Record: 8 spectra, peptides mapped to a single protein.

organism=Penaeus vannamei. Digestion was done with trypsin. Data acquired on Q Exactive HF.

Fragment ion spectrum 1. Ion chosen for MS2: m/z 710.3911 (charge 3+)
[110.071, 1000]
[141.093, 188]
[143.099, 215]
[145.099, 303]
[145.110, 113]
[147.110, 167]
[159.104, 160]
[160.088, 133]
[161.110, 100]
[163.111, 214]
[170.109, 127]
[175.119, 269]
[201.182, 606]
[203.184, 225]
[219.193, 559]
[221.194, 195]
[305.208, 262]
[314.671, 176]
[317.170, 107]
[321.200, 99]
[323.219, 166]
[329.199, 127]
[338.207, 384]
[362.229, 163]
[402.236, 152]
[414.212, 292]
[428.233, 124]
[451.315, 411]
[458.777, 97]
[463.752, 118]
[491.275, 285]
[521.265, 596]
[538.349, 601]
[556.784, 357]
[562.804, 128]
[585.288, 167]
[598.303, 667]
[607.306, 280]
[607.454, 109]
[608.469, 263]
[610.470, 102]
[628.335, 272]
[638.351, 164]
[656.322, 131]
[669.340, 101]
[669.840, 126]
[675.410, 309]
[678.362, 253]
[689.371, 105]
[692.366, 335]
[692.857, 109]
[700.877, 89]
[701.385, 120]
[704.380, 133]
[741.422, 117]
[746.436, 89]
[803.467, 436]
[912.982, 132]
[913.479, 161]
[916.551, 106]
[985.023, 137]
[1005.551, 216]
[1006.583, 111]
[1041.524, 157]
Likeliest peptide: [iTRAQ8plex]-GEHLGGADATIGAHSK[iTRAQ8plex], probability 0.99
What each peak is: 451.32 is y1, 538.35 is y2, 675.41 is y3, 338.21 is y3^2, 746.44 is y4, 803.47 is y5, 402.24 is y5^2, 916.55 is y6, 458.78 is y6^2, 362.23 is b1, 491.28 is b2, 628.34 is b3, 314.67 is b3^2, 741.42 is b4, 428.23 is b6^2, 463.75 is b7^2, 1041.52 is b8, 521.27 is b8^2, 556.78 is b9^2, 607.31 is b10^2, 692.37 is b12^2, 329.20 is y3-H2O^2, 598.30 is b10-H2O^2, 704.38 is precursor-H2O^3, 110.07 is H immonium

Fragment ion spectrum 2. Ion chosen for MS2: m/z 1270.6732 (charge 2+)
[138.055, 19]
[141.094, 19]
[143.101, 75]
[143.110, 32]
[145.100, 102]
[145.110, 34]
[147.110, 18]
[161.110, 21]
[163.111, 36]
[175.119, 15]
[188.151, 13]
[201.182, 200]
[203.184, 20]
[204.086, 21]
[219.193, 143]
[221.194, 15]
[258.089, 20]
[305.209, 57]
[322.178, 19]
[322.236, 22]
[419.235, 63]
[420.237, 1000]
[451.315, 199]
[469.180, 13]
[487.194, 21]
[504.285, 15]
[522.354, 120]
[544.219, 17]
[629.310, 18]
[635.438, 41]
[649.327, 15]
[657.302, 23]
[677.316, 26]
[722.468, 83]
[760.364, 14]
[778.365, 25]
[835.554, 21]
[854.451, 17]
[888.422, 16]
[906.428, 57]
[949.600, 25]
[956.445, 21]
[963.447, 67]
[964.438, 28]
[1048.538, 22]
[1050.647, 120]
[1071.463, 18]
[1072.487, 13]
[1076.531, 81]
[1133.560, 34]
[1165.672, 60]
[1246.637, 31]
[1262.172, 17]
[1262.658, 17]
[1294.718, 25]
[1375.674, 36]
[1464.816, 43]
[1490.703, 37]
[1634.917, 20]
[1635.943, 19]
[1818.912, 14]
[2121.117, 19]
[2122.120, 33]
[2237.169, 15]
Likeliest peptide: [iTRAQ8plex]-DPC[Carbamidomethyl]TQGIGLEN[Deamidated]TNISLAK[iTRAQ8plex], probability 0.99
What each peak is: 451.32 is y1, 522.35 is y2, 635.44 is y3, 722.47 is y4, 835.55 is y5, 949.60 is y6, 1050.65 is y7, 1165.67 is y8, 1294.72 is y9, 1464.82 is y11, 1634.92 is y13, 2121.12 is y17, 420.24 is b1, 677.32 is b3, 778.37 is b4, 906.43 is b5, 963.45 is b6, 1076.53 is b7, 1133.56 is b8, 1246.64 is b9, 1375.67 is b10, 1490.70 is b11, 1818.91 is b14, 760.36 is b4-H2O, 888.42 is b5-H2O, 649.33 is a3, 1048.54 is a7, 1262.17 is precursor-NH3^2, 258.09 is int PC[Carbamidomethyl], 487.19 is int PC[Carbamidomethyl]TQ, 544.22 is int PC[Carbamidomethyl]TQG, 657.30 is int PC[Carbamidomethyl]TQGI, 2122.12 is y17 M+1

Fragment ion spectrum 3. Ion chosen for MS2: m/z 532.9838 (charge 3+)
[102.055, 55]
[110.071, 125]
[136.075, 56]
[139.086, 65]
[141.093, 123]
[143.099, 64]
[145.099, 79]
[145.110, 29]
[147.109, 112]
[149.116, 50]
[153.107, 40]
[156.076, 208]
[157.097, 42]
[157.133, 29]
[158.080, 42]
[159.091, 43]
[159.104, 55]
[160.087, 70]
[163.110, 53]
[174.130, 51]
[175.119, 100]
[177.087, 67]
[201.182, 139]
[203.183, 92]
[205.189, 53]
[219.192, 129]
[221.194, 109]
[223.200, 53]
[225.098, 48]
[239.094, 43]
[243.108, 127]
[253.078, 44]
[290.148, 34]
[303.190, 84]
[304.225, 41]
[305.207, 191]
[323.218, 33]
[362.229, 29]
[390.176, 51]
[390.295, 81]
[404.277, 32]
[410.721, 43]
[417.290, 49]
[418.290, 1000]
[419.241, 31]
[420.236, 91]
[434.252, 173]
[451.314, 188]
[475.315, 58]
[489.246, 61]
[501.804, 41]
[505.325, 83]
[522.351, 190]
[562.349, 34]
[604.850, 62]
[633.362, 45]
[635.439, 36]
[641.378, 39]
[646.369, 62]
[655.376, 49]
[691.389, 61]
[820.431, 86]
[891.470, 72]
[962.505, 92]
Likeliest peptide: [iTRAQ8plex]-GLSEEAAIAK[iTRAQ8plex], probability 0.99
What each peak is: 451.31 is y1, 522.35 is y2, 635.44 is y3, 362.23 is b1, 475.32 is b2, 562.35 is b3, 691.39 is b4, 820.43 is b5, 891.47 is b6, 962.51 is b7, 505.33 is y2-NH3, 102.06 is E immonium

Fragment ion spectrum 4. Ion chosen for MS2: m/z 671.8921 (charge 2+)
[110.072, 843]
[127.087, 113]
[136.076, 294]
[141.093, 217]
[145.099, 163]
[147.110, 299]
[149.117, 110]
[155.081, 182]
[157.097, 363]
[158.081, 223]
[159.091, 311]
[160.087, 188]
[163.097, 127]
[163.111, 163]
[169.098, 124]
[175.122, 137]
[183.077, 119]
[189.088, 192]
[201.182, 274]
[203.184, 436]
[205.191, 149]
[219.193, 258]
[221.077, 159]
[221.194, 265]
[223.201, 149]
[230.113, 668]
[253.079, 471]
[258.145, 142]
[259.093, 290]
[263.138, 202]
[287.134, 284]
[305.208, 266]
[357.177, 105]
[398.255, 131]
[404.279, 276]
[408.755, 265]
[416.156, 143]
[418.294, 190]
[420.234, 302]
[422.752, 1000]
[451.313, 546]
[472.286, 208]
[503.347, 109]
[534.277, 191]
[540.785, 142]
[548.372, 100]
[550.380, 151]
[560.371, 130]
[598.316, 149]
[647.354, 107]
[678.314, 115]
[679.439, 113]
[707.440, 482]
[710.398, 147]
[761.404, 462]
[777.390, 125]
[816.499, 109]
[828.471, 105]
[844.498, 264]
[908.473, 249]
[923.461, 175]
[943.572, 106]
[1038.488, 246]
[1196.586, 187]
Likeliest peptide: [iTRAQ8plex]-VVGFHVLGPN, probability 0.99
What each peak is: 230.11 is y2, 287.13 is y3, 404.28 is b1, 503.35 is b2, 560.37 is b3, 707.44 is b4, 844.50 is b5, 422.75 is b5^2, 943.57 is b6, 472.29 is b6^2, 679.44 is a4, 816.50 is a5, 110.07 is H immonium

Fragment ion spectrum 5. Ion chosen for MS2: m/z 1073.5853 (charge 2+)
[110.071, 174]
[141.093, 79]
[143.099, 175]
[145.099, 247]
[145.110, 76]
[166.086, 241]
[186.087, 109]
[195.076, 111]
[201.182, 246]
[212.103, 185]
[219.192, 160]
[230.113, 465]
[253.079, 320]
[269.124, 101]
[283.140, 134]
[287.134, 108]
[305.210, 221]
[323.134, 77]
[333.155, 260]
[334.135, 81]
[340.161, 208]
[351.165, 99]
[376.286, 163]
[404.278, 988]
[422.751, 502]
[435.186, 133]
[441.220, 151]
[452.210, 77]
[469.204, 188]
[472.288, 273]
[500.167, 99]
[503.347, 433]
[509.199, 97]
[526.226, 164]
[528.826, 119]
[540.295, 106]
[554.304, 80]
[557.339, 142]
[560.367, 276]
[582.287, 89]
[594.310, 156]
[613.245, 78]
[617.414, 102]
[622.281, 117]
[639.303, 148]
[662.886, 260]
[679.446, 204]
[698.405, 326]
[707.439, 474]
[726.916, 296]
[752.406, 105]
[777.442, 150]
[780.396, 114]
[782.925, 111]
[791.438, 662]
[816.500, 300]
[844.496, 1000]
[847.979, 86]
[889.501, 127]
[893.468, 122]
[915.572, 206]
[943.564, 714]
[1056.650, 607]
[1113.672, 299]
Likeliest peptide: [iTRAQ8plex]-VVGFHVLGPNAGEITQGF, probability 0.99
What each peak is: 166.09 is y1, 351.17 is y3, 452.21 is y4, 404.28 is b1, 503.35 is b2, 560.37 is b3, 707.44 is b4, 844.50 is b5, 943.56 is b6, 1056.65 is b7, 1113.67 is b8, 662.89 is b10^2, 698.41 is b11^2, 726.92 is b12^2, 791.44 is b13^2, 847.98 is b14^2, 333.16 is y3-H2O, 334.14 is y3-NH3, 435.19 is y4-NH3, 782.93 is b13-NH3^2, 889.50 is b15-H2O^2, 376.29 is a1, 679.45 is a4, 816.50 is a5, 915.57 is a6, 186.09 is int NA, 212.10 is int PN, 230.11 is int TQ, 269.12 is int GPN, 283.14 is int PNA, 287.13 is int TQG, 340.16 is int GPNA, 469.20 is int PNAGE, 582.29 is int PNAGEI, 110.07 is H immonium, 305.21 is tag ion

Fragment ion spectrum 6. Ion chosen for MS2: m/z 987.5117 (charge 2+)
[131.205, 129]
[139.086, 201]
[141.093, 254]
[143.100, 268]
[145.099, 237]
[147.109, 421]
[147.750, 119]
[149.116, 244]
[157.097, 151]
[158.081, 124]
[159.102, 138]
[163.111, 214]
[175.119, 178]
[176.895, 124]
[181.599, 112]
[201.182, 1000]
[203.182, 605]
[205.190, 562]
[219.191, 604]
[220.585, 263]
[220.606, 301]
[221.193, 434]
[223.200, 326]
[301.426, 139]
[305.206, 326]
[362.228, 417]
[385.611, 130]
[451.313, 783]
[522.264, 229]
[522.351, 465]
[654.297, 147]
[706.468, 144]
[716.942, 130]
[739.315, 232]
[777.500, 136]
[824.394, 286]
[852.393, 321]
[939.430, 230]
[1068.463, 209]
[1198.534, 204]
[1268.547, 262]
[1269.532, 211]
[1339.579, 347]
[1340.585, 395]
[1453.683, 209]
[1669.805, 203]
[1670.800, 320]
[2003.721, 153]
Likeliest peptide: [iTRAQ8plex]-GC[Carbamidomethyl]C[Carbamidomethyl]GLSEEAAIAK[iTRAQ8plex], probability 0.99
What each peak is: 451.31 is y1, 522.35 is y2, 706.47 is y4, 777.50 is y5, 362.23 is b1, 522.26 is b2, 739.32 is b4, 852.39 is b5, 939.43 is b6, 1068.46 is b7, 1268.55 is b9, 1339.58 is b10, 654.30 is a3, 824.39 is a5, 1340.59 is b10 M+1

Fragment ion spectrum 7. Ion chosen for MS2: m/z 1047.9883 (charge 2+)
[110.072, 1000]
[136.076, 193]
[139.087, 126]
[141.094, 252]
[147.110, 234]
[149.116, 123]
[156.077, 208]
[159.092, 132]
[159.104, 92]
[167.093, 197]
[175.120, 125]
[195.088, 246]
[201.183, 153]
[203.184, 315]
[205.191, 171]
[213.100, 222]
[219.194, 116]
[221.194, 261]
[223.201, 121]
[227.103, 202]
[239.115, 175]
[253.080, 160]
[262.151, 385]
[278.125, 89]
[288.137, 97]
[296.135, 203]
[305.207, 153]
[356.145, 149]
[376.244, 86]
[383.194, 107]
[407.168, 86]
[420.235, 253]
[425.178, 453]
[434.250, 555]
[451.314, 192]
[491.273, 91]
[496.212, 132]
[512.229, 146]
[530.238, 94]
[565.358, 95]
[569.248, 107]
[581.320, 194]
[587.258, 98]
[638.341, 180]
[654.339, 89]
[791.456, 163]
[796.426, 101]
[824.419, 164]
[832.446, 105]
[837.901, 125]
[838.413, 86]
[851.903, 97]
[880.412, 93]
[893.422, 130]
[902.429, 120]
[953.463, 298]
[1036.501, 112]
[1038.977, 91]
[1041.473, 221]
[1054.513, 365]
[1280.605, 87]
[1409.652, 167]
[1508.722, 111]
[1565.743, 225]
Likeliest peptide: [iTRAQ8plex]-EFGWETPEEVGHTWS, probability 0.99
What each peak is: 530.24 is y4, 587.26 is y5, 1041.47 is y9, 434.25 is b1, 581.32 is b2, 638.34 is b3, 824.42 is b4, 953.46 is b5, 1054.51 is b6, 1280.61 is b8, 1409.65 is b9, 1508.72 is b10, 1565.74 is b11, 851.90 is b12^2, 902.43 is b13^2, 512.23 is y4-H2O, 569.25 is y5-H2O, 1036.50 is b6-H2O, 893.42 is b13-H2O^2, 796.43 is a4, 1038.98 is precursor-H2O^2, 167.09 is int GH-CO, 195.09 is int GH, 227.10 is int PE, 239.12 is int HT, 278.13 is int GHT-H2O, 296.14 is int GHT, 356.15 is int PEE, 110.07 is H immonium, 159.09 is W immonium

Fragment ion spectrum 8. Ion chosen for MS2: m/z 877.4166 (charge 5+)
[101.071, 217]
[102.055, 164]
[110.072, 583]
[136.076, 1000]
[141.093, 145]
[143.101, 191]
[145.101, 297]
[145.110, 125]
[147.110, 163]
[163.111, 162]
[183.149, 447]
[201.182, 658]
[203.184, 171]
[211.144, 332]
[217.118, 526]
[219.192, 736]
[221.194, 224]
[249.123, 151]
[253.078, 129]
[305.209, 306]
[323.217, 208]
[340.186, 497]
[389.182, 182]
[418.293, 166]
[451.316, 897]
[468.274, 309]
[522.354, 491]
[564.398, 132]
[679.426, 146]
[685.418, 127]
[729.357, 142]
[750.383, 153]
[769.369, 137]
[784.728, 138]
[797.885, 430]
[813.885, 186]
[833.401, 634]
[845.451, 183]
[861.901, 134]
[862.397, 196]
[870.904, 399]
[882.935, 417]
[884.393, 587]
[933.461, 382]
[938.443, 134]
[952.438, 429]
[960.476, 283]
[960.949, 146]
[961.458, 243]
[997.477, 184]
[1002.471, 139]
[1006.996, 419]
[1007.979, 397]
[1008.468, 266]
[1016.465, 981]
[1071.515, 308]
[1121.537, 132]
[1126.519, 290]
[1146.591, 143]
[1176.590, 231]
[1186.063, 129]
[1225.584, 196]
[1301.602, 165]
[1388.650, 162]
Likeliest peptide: [iTRAQ8plex]-YGEDDIEVYHTNYQPLEFTVAHRPEN[Deamidated]DC[Carbamidomethyl]YAK[iTRAQ8plex], probability 0.95
What each peak is: 451.32 is y1, 522.35 is y2, 685.42 is y3, 845.45 is y4, 960.48 is y5, 1301.60 is y8, 729.36 is y9^2, 797.89 is y10^2, 833.40 is y11^2, 882.94 is y12^2, 933.46 is y13^2, 1007.00 is y14^2, 1071.52 is y15^2, 1176.59 is y17^2, 784.73 is y17^3, 468.27 is b1, 769.37 is b4, 884.39 is b5, 997.48 is b6, 1126.52 is b7, 1225.58 is b8, 1388.65 is b9, 813.89 is b11^2, 870.90 is b12^2, 952.44 is b13^2, 1016.47 is b14^2, 1121.54 is b16^2, 1186.06 is b17^2, 861.90 is b12-H2O^2, 862.40 is b12-NH3^2, 183.15 is int PL-CO, 211.14 is int PL, 249.12 is int FT, 340.19 is int PLE, 389.18 is int YQP, 101.07 is Q immonium, 102.06 is E immonium, 110.07 is H immonium, 136.08 is Y immonium

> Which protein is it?
thioredoxin-disulfide reductase (NADPH) (C7M84_005499, A0A3R7N326).

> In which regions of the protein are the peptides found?
GEHLGGADATIGAHSK (82-97), EFGWETPEEVGHTWS (185-199), DPCTQGIGLENTNISLAK (392-409), GCCGLSEEAAIAK (478-490), GLSEEAAIAK (481-490), YGEDDIEVYHTNYQPLEFTVAHRPENDCYAK (491-521), VVGFHVLGPN (532-541), VVGFHVLGPNAGEITQGF (532-549).

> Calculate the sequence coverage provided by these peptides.
Sequence coverage: 111/594 residues, 19%.